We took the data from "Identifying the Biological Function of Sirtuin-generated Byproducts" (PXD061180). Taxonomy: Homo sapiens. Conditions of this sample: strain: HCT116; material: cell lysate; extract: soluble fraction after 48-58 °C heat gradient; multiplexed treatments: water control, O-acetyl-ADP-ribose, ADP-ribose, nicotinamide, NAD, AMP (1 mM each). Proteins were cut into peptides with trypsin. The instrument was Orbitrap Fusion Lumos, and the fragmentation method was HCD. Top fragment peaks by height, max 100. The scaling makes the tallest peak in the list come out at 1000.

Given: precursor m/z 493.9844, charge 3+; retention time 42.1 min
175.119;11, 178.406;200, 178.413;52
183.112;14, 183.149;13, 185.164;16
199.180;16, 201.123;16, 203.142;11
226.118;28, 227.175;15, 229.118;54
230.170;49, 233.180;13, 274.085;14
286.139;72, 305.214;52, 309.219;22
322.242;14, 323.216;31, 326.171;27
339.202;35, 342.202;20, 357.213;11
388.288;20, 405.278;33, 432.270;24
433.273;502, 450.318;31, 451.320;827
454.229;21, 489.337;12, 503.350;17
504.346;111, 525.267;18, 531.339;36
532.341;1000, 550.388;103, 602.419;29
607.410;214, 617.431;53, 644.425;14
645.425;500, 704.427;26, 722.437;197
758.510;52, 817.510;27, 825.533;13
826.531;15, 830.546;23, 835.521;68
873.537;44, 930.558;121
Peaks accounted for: 199.180 = int(IL-CO), 201.123 = int(LD-CO), 227.175 = int(IL), 229.118 = int(LD), 286.139 = int(LDG), 305.214 = whole tag, 342.202 = int(ILD), 405.278 = a1, 433.273 = b1, 451.320 = y1, 504.346 = a2, 532.341 = b2, 550.388 = y2, 607.410 = y3, 617.431 = a3, 645.425 = b3, 704.427 = y4-H2O, 722.437 = y4, 758.510 = b4, 817.510 = y5-H2O, 835.521 = y5, 873.537 = b5, 930.558 = b6
Interpretation: [+304.2071]-QVILDGVK[+304.2071] 99%
Mods: a TMTpro tag on the N-terminus and a TMTpro tag on K8
Formula: C55[13C]14H120N12[15N]4O18
Theoretical neutral mass: 1478.9318 Da
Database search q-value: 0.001
Protein: Apoptosis inhibitor 5 (API5, Q9BZZ5)
Residues: 29-36
Species: Homo sapiens
Termini: one end was not made by the enzyme
Residues the ladder does not order: none